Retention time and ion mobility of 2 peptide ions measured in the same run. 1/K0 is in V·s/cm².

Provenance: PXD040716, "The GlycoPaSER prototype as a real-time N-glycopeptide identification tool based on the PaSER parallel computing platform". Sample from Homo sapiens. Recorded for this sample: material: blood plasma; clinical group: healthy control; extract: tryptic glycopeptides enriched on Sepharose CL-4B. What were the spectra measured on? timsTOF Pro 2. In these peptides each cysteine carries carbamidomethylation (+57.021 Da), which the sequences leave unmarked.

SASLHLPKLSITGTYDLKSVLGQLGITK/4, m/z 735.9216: 21.6 min, 1/K0 1.032
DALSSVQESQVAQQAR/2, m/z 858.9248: 10.8 min, 1/K0 1.020